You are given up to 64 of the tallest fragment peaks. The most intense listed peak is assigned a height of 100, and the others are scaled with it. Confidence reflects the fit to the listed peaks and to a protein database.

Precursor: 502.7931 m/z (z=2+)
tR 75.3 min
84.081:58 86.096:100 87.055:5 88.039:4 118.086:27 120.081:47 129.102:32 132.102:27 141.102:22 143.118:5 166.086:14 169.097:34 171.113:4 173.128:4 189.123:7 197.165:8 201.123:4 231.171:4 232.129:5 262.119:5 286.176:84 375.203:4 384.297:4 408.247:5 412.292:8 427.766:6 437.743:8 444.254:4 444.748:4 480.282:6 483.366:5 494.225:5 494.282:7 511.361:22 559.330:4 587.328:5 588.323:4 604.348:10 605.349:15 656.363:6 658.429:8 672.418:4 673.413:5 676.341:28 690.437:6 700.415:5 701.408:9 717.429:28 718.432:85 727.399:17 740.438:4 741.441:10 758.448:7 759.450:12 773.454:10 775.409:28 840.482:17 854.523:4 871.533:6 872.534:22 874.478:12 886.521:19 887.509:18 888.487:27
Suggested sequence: KLGLVFDNV, very strong
Modifications: none | Formula: C47H77N11O13 | Calculated monoisotopic mass: 1003.5702 Da | Share of listed intensity explained: 31% | Backbone bonds with an ion: 5 of 8 | Protein match: Adenylyl cyclase-associated protein 2 (CAP2, P40123) | Protein positions: 380-388 | Organism: Homo sapiens | Observed mass: 1003.572 Da
What each peak is:
84.081:58 [imm K-NH3] 86.096:100 [imm L/I] 87.055:5 [imm N] 88.039:4 [imm D] 118.086:27 [y1] 120.081:47 [imm F] 129.102:32 [?] 132.102:27 [?] 141.102:22 [?] 143.118:5 [?] 166.086:14 [?] 169.097:34 [?] 171.113:4 [?] 173.128:4 [?] 189.123:7 [?] 197.165:8 [?] 201.123:4 [?] 231.171:4 [?] 232.129:5 [y2] 262.119:5 [?] 286.176:84 [?] 375.203:4 [?] 384.297:4 [a4] 408.247:5 [?] 412.292:8 [b4] 427.766:6 [?] 437.743:8 [?] 444.254:4 [b8++] 444.748:4 [?] 480.282:6 [?] 483.366:5 [a5] 494.225:5 [y4] 494.282:7 [prec-NH3++] 511.361:22 [b5] 559.330:4 [?] 587.328:5 [?] 588.323:4 [?] 604.348:10 [?] 605.349:15 [?] 656.363:6 [?] 658.429:8 [b6] 672.418:4 [?] 673.413:5 [?] 676.341:28 [?] 690.437:6 [?] 700.415:5 [?] 701.408:9 [?] 717.429:28 [?] 718.432:85 [?] 727.399:17 [?] 740.438:4 [?] 741.441:10 [?] 758.448:7 [?] 759.450:12 [?] 773.454:10 [b7] 775.409:28 [?] 840.482:17 [?] 854.523:4 [?] 871.533:6 [?] 872.534:22 [?] 874.478:12 [?] 886.521:19 [?] 887.509:18 [?] 888.487:27 [?]

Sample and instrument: Biological source: Homo sapiens. The sample: run type: fraction series; strain: SK-N-MC expressing HLA-A*02:01; material: cells; health: Ewing sarcoma; treatment: interferon gamma; dose: 100 IU/mL; time: 24 h; extract: HLA class I peptides (bb7.2 immunoprecipitation); fraction: 7. No protease digestion was performed before the peptides were measured. The fragmentation method was HCD, and the measurements were made on Orbitrap Fusion.